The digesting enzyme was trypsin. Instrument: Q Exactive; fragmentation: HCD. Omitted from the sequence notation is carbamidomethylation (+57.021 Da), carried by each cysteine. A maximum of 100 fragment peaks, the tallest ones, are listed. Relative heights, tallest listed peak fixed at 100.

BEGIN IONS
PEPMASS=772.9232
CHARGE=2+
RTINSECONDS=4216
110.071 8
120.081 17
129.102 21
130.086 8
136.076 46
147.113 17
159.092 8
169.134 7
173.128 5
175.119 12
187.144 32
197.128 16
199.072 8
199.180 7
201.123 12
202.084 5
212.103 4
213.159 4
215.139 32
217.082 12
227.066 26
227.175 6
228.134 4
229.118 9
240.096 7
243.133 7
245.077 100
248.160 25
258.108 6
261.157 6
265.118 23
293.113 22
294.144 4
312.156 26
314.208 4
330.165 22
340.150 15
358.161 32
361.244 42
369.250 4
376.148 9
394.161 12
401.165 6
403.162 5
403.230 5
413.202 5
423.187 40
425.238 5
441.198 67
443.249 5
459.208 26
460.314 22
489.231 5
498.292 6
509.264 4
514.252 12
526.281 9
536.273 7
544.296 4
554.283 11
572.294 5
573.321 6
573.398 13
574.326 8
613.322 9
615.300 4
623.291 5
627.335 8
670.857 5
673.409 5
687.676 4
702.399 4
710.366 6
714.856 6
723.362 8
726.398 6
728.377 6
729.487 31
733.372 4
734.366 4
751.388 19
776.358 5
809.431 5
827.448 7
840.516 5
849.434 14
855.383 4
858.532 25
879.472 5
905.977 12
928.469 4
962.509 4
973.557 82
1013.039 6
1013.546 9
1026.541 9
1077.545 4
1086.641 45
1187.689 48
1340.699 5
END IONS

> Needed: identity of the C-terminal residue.
Residue: lysine (K).

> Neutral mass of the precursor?
1543.832 Da, where the mass equals 2 times (m/z − 1.00728).

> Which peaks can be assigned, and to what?
y1 at 147.11, y2 at 248.16, y3 at 361.24, y4 at 460.31, y5 at 573.40, y7 at 729.49, y8 at 858.53, y9 at 973.56, y10 at 1086.64, y11 at 1187.69, b2 at 245.08, b3 at 358.16, b4 at 459.21, b5 at 572.29, y1-H2O at 129.10, y1-NH3 at 130.09, y8-H2O at 840.52, b2-H2O at 227.07, b3-H2O at 340.15, b4-H2O at 441.20, b5-H2O at 554.28, a2 at 217.08, a3 at 330.17, a5 at 544.30, IT-CO internal at 187.14, IT-H2O internal at 197.13, DI-CO internal at 201.12, VL internal at 213.16, IT internal at 215.14, DI internal at 229.12, VLT internal at 314.21, GVLV internal at 369.25, DEGV internal at 401.17, DITL internal at 443.25

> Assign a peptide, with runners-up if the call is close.
EDITLDEGVLVLTK
ID confidence: confident